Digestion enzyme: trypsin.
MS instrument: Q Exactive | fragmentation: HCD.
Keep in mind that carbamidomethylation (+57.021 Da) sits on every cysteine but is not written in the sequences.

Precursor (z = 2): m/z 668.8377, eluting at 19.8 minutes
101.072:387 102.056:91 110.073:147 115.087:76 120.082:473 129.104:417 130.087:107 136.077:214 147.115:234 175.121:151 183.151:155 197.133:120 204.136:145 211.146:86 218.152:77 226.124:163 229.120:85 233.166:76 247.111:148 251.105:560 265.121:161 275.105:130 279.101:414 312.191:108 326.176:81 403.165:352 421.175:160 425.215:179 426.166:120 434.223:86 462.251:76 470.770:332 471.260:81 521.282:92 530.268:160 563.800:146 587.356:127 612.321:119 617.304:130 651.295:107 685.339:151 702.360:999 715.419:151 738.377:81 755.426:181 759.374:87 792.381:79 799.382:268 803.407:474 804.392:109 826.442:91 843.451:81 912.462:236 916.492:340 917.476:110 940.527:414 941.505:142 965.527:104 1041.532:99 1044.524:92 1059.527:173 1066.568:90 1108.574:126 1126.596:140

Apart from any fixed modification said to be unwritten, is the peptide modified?
No, nothing to report.

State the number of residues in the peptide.
11 residues long.

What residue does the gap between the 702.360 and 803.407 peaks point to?
The match is threonine (T): gap 101.047, residue mass 101.048.

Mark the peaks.
y1: 175.121
y6: 702.360
y7: 803.407
y8: 916.492
b3: 421.175
y6-NH3: 685.339
b2-H2O: 275.105
b3-H2O: 403.165
b5-H2O: 617.304
a1: 102.056
a2: 265.121
imm. Q: 101.072
imm. Y: 136.077

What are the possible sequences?
* EYQLTPTNTNR (0.99)